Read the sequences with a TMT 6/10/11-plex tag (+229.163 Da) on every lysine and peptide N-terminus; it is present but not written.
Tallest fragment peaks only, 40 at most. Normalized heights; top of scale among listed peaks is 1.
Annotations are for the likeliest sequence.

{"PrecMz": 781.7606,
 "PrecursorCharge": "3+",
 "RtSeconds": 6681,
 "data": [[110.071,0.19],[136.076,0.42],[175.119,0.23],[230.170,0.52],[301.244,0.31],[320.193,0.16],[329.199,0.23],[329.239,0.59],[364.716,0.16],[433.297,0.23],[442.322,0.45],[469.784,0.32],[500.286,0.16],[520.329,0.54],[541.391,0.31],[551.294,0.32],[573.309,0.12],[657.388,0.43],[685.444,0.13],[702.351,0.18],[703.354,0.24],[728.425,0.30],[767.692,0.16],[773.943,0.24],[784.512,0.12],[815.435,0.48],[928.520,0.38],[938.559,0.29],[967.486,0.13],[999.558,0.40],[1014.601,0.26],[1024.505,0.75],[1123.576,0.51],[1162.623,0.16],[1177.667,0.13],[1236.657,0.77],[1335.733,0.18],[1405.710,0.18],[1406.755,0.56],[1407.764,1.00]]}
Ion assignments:
| m/z | ion |
|---|---|
| 433.297 | y2+ |
| 520.329 | y3+ |
| 657.388 | y4+ |
| 329.199 | y4++ |
| 728.425 | y5+ |
| 364.716 | y5++ |
| 938.559 | y7+ |
| 469.784 | y7++ |
| 573.309 | b3+ |
| 702.351 | b4+ |
| 815.435 | b5+ |
| 928.520 | b6+ |
| 999.558 | b7+ |
| 1162.623 | b8+ |
| 1405.710 | b10+ |
| 320.193 | y4-H2O++ |
| 110.071 | H immonium |
| 136.076 | Y immonium |
| 230.170 | intact tag |
Hits:
  LDDELIAYNEPIAHSGK, 99%
PTMs: only the fixed ones | Molecular formula: C99[13C]8H169N23[15N]2O33 | Calculated monoisotopic mass: 2342.2524 Da | Precursor mass error: +3.2 ppm | Share of listed intensity explained: 43% | Bonds covered: 11 of 16 | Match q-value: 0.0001 | From protein: Threonine--tRNA ligase (thrS, A0AAP8J2L2) | Position in protein: 41-57 | Neutral mass: 2342.260 Da

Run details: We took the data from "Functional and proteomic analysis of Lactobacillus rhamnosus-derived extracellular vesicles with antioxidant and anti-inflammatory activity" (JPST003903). Biological source: Lacticaseibacillus rhamnosus. The sample: strain: BS-Pro-8 (KCTC 15876BP); material: bacterial vesicles (extracellular vesicles and cell-derived vesicles, pooled); method: TMT 6-plex, nano-LC C18, Orbitrap Exploris 480; tmt channels: extracellular vesicles and cell-derived vesicles. The digestion used trypsin. Fragmentation technique: HCD.